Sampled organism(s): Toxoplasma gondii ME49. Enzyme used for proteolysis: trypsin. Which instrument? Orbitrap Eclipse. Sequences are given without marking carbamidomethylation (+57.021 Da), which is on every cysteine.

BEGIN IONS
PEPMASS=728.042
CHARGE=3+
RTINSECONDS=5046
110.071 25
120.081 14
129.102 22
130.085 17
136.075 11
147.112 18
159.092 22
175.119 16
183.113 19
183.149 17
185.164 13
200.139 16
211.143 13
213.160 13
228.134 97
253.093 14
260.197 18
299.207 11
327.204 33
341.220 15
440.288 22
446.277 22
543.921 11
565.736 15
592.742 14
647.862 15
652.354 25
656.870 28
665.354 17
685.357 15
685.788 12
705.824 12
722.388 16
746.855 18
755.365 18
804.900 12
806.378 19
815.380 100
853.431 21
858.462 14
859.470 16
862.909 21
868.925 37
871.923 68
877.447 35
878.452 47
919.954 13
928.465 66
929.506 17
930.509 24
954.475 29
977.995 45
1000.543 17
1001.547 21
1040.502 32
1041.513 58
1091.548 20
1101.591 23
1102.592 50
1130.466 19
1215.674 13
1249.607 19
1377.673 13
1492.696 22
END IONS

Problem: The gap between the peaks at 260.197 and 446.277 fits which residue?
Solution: The residue matching the gap of 186.080 is tryptophan (W), residue mass 186.079.

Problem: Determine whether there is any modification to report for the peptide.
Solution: Modifications to report: none.

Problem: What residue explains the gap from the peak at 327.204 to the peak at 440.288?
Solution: A residue mass of 113.084, that of leucine or isoleucine (L/I), matches the observed gap of 113.084.

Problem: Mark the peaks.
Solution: 147.112 = y1 | 260.197 = y2 | 446.277 = y3 | 722.388 = y5 | 853.431 = y6 | 954.475 = y7 | 1091.548 = y8 | 1249.607 = y10 | 1377.673 = y11 | 1492.696 = y12 | 746.855 = y12^2 | 815.380 = y13^2 | 871.923 = y14^2 | 928.465 = y15^2 | 977.995 = y16^2 | 685.357 = y17^3 | 228.134 = b3 | 327.204 = b4 | 440.288 = b5 | 665.354 = b13^2 | 868.925 = b16^2 | 129.102 = y1-H2O | 130.085 = y1-NH3 | 806.378 = y13-H2O^2 | 862.909 = y14-H2O^2 | 919.954 = y15-NH3^2 | 200.139 = a3 | 299.207 = a4 | 185.164 = internal VL-CO | 213.160 = internal VL | 253.093 = internal HD | 110.071 = imm. H | 120.081 = imm. F | 159.092 = imm. W

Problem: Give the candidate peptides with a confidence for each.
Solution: GAVVLLHDQGTHTMFEWLK, 0.99